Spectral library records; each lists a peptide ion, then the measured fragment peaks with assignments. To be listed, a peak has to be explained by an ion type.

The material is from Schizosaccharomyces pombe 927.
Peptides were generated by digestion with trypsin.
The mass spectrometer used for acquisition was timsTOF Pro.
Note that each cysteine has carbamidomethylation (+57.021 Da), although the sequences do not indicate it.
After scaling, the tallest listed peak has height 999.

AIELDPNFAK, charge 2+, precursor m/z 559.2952
314.1701; 57 [b3]
359.1699; 130 [int PNF]
479.2601; 96 [y4]
576.3113; 999 [y5]
673.3281; 43 [y6-H2O]
691.3397; 270 [y6]
804.4282; 445 [y7]
915.4583; 62 [y8-H2O]
933.4651; 444 [y8]
Confidence: very high, 99%

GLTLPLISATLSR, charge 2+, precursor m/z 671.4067
254.1477; 31 [b3-H2O]
272.1644; 21 [b3]
358.2072; 59 [y3-NH3]
437.3098; 21 [int LPLI]
464.2838; 51 [b5-H2O]
476.2788; 40 [y4]
547.3242; 104 [y5]
583.3442; 24 [int PLISAT]
634.3530; 346 [y6]
747.4334; 325 [y7]
860.5197; 192 [y8]
939.5681; 57 [y9-H2O]
957.5728; 999 [y9]
Confidence: very high, 99%

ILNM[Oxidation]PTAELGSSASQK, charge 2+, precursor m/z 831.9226
262.0858; 157 [int NM[Oxidation]]
341.2144; 581 [b3]
433.2424; 123 [y4]
488.2520; 922 [b4]
520.2753; 157 [y5]
579.2942; 59 [y12-H2O²⁺]
588.2982; 443 [y12²⁺]
607.3163; 70 [y6]
661.8187; 97 [y13²⁺]
664.3277; 435 [y7]
757.3898; 138 [b7]
777.4039; 210 [y8]
822.9203; 59 [parent-H2O²⁺]
886.4377; 61 [b8]
906.4591; 365 [y9]
977.4919; 183 [y10]
1078.5476; 104 [y11]
1175.5923; 822 [y12]
1436.6635; 454 [y14]
1662.8312; 999 [parent]
Confidence: very high, 99%

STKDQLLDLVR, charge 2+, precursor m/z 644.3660
229.1175; 45 [int LD]
244.0913; 43 [int DQ]
345.1783; 31 [int TKD]
357.1780; 81 [int DQL]
370.2431; 30 [y3-NH3]
372.1861; 26 [int KDQ]
387.2704; 212 [y3]
414.1998; 41 [b4-H2O]
432.2091; 103 [b4]
502.2976; 276 [y4]
532.2705; 83 [a5]
542.2606; 49 [b5-H2O]
543.2410; 97 [b5-NH3]
560.2708; 97 [b5]
615.3804; 498 [y5]
635.3597; 55 [parent-H2O²⁺]
635.8610; 65 [parent-H2O²⁺+i]
636.3575; 84 [parent-H2O²⁺+2i]
673.3544; 73 [b6]
728.4666; 397 [y6]
839.4996; 114 [y7-NH3]
856.5242; 409 [y7]
971.5521; 622 [y8]
1099.6464; 697 [y9]
1287.7268; 999 [parent]
Confidence: very high, 99%